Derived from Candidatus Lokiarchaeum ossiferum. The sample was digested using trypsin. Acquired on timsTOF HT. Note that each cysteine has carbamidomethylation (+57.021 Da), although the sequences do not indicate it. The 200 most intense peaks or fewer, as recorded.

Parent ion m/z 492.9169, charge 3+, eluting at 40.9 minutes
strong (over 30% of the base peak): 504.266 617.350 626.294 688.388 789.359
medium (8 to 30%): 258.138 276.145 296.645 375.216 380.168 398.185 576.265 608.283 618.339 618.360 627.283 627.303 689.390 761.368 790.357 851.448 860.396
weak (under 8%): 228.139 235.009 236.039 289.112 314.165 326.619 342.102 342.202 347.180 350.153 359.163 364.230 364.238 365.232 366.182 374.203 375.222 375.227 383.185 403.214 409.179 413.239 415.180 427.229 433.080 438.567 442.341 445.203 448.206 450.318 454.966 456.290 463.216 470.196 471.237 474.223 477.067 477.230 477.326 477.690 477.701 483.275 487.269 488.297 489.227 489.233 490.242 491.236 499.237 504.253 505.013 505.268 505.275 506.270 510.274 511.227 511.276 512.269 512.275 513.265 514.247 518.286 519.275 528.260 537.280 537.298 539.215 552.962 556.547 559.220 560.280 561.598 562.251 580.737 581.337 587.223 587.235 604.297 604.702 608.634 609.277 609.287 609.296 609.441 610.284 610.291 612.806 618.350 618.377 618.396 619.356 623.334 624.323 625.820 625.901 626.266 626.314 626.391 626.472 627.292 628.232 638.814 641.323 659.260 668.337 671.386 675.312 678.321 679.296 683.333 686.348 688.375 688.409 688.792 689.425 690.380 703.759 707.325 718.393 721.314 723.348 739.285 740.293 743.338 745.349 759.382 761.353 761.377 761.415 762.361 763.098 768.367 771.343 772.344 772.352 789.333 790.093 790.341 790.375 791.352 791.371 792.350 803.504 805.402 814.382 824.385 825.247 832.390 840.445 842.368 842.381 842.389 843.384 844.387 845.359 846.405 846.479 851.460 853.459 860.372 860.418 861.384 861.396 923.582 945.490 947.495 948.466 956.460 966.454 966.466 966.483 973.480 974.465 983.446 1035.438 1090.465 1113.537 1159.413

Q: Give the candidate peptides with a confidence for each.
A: HPYLDYALEVEK (prob. 0.99)

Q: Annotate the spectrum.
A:
375.22,y3
504.27,y4
617.35,y5
688.39,y6
851.45,y7
966.48,y8
398.19,b3
626.29,b5
789.36,b6
860.40,b7
973.48,b8
948.47,y8-H2O
612.81,y10-H2O++
380.17,b3-H2O
608.28,b5-H2O
771.34,b6-H2O
842.38,b7-H2O
761.37,a6
945.49,a8
342.20,int. LEV
413.24,int. ALEV
489.23,int. PYLD
505.27,y4 13C
609.29,b5-H2O 13C
618.35,y5 13C
689.39,y6 13C
772.34,b6-H2O 13C
772.35,b6-H2O 13C
790.36,b6 13C
861.40,b7 13C